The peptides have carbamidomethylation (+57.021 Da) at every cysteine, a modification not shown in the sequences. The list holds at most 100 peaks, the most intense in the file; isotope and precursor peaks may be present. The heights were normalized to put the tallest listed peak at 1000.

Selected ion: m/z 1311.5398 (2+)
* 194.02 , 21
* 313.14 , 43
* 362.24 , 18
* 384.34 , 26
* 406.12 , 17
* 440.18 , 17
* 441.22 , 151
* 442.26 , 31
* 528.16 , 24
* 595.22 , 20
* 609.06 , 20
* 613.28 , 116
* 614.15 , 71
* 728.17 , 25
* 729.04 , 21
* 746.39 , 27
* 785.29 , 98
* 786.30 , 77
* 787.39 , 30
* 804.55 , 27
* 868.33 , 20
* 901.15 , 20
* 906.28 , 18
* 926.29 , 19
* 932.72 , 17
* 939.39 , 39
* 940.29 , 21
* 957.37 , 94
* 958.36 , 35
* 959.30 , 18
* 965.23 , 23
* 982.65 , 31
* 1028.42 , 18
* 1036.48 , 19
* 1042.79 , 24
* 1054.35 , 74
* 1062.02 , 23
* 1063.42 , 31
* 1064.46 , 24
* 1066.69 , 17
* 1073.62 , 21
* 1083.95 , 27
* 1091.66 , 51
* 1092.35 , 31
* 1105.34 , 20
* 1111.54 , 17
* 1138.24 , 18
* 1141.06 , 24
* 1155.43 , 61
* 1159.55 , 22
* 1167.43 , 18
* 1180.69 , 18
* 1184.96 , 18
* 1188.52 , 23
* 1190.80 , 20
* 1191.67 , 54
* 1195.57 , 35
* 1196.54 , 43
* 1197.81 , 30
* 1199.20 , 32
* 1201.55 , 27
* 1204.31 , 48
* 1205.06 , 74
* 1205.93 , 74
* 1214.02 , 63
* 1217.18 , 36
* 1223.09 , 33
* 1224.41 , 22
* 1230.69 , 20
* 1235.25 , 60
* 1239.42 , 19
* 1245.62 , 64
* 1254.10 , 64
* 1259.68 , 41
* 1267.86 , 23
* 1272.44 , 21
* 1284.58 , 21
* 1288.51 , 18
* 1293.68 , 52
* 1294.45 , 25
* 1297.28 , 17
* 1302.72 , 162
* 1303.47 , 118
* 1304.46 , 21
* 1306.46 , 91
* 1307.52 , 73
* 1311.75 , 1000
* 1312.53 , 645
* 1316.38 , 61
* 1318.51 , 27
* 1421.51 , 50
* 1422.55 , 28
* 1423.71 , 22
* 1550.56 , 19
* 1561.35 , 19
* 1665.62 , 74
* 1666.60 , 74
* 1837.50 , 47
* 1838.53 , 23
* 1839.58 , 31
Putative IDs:
1. SALEDK(+8)ER(+10)DEDDEDGDGDGDGATGK(+8), near certain, 99%
Modified residues: a heavy SILAC label on K6, a heavy SILAC label on R8 and a heavy SILAC label on K25; Formula: C81[13C]18H154N22[15N]8O52; Calculated mass: 2621.0695 Da; Matched intensity: 32%; Neutral mass: 2621.065 Da; Residues whose order the peaks leave open: S1-E4, D5-E10, G15-D16, G19-D20, G24-K25
Marked peaks: 313.14 y(3) | 384.34 y(4) | 441.22 y(5) | 613.28 y(7) | 728.17 y(8) | 785.29 y(9) | 957.37 y(11) | 1201.55 y(13) | 1316.38 y(14) | 1111.54 y(21)^2 | 1191.67 b(10) | 1306.46 b(11) | 1421.51 b(12) | 1550.56 b(13) | 1665.62 b(14) | 1091.66 b(20)^2 | 1155.43 b(22)^2 | 1205.93 b(23)^2 | 194.02 y(2)-H2O | 595.22 y(7)-H2O | 939.39 y(11)-H2O | 1288.51 b(11)-H2O | 1302.72 prec-H2O^2 | 1303.47 prec-NH3^2 | 442.26 y(5) M+1 | 958.36 y(11) M+1 | 1307.52 b(11) M+1 | 1422.55 b(12) M+1 | 1666.60 b(14) M+1

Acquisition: Sample species: Homo sapiens. Run on Orbitrap Fusion. Fragment tolerance: 0.5 m/z.